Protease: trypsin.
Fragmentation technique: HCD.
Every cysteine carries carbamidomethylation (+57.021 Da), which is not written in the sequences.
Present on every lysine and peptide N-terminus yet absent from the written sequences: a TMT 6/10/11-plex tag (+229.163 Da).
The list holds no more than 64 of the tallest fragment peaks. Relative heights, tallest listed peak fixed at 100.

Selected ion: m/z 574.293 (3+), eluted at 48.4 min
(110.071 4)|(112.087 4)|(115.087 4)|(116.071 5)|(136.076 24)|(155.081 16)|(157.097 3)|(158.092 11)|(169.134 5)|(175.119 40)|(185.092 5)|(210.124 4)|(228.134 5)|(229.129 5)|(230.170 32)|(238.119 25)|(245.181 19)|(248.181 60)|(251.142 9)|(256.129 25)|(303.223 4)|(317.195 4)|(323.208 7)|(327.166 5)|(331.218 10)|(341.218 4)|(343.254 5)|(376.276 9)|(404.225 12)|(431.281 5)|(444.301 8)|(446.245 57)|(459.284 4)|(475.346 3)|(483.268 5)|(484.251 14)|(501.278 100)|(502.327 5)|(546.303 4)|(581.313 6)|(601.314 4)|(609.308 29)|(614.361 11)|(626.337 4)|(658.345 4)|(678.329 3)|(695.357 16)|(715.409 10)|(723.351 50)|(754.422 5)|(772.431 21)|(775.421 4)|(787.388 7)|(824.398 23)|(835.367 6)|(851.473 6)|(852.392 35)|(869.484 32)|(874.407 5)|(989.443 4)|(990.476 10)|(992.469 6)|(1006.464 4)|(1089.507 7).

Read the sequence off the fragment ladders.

Converting the precursor at m/z 574.293 (3+) to neutral mass gives 1719.857 Da.

From the C-terminus, the y series, with water plus one proton (19.018) as its origin:
y1 175.119: +156.101 = R
y3 317.195: +142.076 = maybe A + A
y4 404.225: +87.030 = S
y5 501.278: +97.053 = P
y6 614.361: +113.083 = L/I
y7 715.409: +101.048 = T
y8 772.431: +57.022 = G
y9 869.484: +97.053 = P
The whole peptide (MH+) lies 851.38 above the last y ion, matching unidentified residues

Reading from the N-terminal end, the b series starts at a proton (1.007):
b1 331.218: +330.211 = T with the terminal +229.16
b2 446.245: +115.027 = D
b3 609.308: +163.063 = Y
b4 723.351: +114.043 = N
b5 852.392: +129.041 = E
b7 1006.464: +154.072 = perhaps G + P (order unknown)

Reading, N- to C-terminus: TDYNEPGTLPS(142.076 Da)R (unresolved stretches are given as masses). Each L may be isoleucine.

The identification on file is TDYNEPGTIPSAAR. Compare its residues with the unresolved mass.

Gap 142.076 -> AA (142.074)
Its calculated mass is 1719.863 Da, and the precursor gives 1719.857.

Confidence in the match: 99%
Matched peaks: 112.087 -> imm(R-NH3), 136.076 -> imm(Y), 155.081 -> PG internal, 157.097 -> PS-CO internal, 158.092 -> y1-NH3, 175.119 -> y1, 185.092 -> PS internal, 229.129 -> y2-NH3, 230.170 -> intact tag, 238.119 -> PGT-H2O internal, 251.142 -> y5 2+, 256.129 -> PGT internal, 303.223 -> a1, 317.195 -> y3, 327.166 -> PSAA internal, 331.218 -> b1, 404.225 -> y4, 446.245 -> b2, 483.268 -> y5-H2O, 484.251 -> y5-NH3, 501.278 -> y5, 581.313 -> a3, 609.308 -> b3, 614.361 -> y6, 695.357 -> a4, 715.409 -> y7, 723.351 -> b4, 754.422 -> y8-H2O, 772.431 -> y8, 824.398 -> a5, 835.367 -> b5-NH3, 851.473 -> y9-H2O, 852.392 -> b5, 869.484 -> y9, 989.443 -> b7-NH3, 1006.464 -> b7, 1089.507 -> b8-H2O